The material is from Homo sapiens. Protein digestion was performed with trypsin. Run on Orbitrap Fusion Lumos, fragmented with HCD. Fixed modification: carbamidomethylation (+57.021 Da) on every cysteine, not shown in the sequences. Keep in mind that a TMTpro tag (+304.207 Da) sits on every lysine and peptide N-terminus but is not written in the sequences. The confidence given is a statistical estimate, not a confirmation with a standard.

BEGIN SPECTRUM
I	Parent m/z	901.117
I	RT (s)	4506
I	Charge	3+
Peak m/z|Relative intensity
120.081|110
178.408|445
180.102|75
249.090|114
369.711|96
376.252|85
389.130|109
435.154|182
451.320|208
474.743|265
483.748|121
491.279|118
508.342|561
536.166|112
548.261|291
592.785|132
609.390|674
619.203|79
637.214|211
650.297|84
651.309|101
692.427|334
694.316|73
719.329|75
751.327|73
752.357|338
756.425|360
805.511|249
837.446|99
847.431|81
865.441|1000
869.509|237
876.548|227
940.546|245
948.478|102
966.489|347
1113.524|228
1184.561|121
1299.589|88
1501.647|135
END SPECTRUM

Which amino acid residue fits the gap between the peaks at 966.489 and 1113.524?
The gap amounts to 147.035; the matching residue is methionine (M) with oxidation at residue mass 147.035.

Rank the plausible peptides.
ADCTITM[+15.9949]ADSDFLALM[+15.9949]TGK (secure)

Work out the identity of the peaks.
451.32: y1
508.34: y2
609.39: y3
756.43: y4
869.51: y5
940.55: y6
376.25: b1
491.28: b2
651.31: b3
752.36: b4
865.44: b5
966.49: b6
1113.52: b7
1184.56: b8
1299.59: b9
1501.65: b11
692.43: y4-CH4SO
369.71: y4-H2O^2
805.51: y5-CH4SO
876.55: y6-CH4SO
847.43: b5-H2O
948.48: b6-H2O
837.45: a5
249.09: internal TM[+15.9949]
389.13: internal ADSD
435.15: internal TM[+15.9949]AD
120.08: imm. F